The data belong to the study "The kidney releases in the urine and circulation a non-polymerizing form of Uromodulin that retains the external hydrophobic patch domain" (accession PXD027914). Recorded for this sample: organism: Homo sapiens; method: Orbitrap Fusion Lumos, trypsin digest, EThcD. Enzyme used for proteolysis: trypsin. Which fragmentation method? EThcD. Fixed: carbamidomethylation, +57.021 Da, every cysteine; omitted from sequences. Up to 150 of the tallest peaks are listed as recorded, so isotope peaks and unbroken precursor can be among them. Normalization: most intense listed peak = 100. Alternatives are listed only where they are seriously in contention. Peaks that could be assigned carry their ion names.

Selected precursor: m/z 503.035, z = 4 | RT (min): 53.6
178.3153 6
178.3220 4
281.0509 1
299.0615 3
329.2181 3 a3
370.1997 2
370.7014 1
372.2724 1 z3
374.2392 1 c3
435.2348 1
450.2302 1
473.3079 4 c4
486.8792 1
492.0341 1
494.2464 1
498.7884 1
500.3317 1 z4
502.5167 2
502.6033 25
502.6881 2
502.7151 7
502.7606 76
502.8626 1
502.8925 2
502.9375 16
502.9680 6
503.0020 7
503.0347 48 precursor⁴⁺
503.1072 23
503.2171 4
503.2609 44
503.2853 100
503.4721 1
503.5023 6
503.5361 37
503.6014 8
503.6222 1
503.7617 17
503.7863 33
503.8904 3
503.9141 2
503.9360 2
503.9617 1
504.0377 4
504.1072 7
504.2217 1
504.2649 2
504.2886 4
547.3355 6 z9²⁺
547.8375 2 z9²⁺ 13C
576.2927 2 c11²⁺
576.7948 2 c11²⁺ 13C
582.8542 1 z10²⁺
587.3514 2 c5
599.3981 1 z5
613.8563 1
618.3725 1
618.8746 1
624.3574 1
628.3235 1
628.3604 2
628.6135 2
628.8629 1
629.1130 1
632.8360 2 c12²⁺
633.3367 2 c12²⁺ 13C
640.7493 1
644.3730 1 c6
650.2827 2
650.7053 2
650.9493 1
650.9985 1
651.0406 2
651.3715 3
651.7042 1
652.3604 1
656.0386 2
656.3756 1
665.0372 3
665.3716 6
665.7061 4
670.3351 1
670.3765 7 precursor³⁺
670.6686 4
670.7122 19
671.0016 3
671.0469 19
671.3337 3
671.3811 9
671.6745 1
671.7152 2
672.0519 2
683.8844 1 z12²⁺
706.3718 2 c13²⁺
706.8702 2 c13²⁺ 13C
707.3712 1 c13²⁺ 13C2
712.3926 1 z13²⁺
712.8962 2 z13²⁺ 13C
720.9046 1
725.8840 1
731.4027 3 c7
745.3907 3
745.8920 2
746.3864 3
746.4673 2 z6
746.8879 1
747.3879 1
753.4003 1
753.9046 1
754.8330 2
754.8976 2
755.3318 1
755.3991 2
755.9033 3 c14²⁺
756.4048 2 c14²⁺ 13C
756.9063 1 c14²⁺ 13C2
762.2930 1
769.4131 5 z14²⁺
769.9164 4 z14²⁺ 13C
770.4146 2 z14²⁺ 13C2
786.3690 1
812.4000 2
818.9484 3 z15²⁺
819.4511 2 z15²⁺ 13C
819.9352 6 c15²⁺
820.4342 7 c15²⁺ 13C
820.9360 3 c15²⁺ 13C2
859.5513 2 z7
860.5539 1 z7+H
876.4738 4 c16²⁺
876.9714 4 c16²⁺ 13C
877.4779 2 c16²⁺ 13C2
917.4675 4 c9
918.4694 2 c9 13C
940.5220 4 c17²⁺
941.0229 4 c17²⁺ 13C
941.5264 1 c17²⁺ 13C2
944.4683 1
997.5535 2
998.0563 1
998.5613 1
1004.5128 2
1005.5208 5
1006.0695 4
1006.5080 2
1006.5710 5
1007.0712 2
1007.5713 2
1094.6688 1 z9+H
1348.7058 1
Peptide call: KIDVNGSDAHPLFVQLKK
Confidence: 99%
Modified residues: none
Molecular formula: C91H149N25O26
Calculated monoisotopic mass: 2008.1106 Da
Explained intensity: 21%
Bonds covered: 14 of 17
Measured neutral mass: 2008.111 Da
Order not shown by the fragments: K1-D3, H10-P11